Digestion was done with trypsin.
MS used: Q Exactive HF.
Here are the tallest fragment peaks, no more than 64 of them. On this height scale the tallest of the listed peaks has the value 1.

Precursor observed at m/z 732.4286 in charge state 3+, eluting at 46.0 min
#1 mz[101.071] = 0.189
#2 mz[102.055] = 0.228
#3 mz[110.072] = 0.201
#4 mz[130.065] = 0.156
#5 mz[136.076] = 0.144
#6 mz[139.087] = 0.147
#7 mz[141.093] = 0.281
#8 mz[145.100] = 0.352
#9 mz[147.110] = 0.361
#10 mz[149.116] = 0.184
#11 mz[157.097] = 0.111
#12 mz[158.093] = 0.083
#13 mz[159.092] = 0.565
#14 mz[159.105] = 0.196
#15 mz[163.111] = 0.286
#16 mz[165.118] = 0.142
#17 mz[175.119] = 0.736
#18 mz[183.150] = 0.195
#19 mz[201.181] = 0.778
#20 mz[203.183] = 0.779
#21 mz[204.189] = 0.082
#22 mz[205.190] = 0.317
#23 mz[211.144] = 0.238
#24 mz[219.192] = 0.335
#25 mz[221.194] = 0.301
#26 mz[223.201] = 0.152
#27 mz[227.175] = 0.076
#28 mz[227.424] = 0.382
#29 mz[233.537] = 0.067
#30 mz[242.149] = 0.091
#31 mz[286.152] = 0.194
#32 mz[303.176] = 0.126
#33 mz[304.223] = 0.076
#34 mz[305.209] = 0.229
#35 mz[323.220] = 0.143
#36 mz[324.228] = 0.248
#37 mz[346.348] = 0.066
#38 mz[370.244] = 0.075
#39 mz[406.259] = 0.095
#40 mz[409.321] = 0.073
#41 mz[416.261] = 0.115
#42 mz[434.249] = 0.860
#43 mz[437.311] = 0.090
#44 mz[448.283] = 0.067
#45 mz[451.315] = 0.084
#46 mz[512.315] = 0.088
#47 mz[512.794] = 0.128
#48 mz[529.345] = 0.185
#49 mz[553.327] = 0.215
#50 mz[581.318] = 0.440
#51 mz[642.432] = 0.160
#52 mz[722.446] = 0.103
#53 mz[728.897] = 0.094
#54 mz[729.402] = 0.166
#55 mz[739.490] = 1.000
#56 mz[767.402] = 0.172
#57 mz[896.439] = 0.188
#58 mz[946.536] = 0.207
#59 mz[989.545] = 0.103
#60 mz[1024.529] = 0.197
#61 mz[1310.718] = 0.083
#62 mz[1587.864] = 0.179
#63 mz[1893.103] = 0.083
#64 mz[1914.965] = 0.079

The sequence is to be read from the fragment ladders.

The precursor ion (m/z 732.4286, charge 3+) has a neutral mass of 2194.264 Da.

The y-ion series, read from the C-terminus, with a start of 19.018 (water plus a proton):
y1 175.119: +156.101 = R
y2 303.176: +128.057 = Q
y3 416.261: +113.085 = L/I
y4 529.345: +113.084 = L/I
y5 642.432: +113.087 = L/I
y6 739.490: +97.058 = P
Beyond the last y ion, up to the whole peptide (MH+): 1455.78 = a gap, not read here

For the b series, read from the N-terminus and start from a proton (1.007):
b1 434.249: +433.242 = E with the terminal +304.21
b2 581.318: +147.069 = F
b3 767.402: +186.084 = W
b4 896.439: +129.037 = E
b ion 1893.103: +996.664 = a gap, not read here
From the final b ion to the full peptide (MH+, water subtracted): 284.16 = a gap that may be Q + R (this step gives no order)

The complement of y 739.490 lies 560.35 from b 896.439: a gap that may be K(+304.21) + Q (this step gives no order)

Partial sequence: (+304.21)-EFWE<560.35>PLLLQR. I and L are not distinguished.

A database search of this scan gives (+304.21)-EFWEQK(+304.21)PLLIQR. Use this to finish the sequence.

560.35 Da is QK(+304.21), whose residues add up to 560.359.
The whole peptide comes to 2194.272 Da, against 2194.264 measured.

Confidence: very high
Fragment annotation: 175.119 (y1+) | 303.176 (y2+) | 416.261 (y3+) | 529.345 (y4+) | 642.432 (y5+) | 739.490 (y6+) | 370.244 (y6++) | 434.249 (b1+) | 581.318 (b2+) | 767.402 (b3+) | 896.439 (b4+) | 728.897 (b6++) | 1893.103 (b10+) | 158.093 (y1-NH3+) | 286.152 (y2-NH3+) | 512.315 (y4-NH3+) | 722.446 (y6-NH3+) | 406.259 (a1+) | 553.327 (a2+) | 324.228 (internal-PLL) | 437.311 (internal-PLLI) | 101.071 (Q immonium) | 102.055 (E immonium) | 159.092 (W immonium)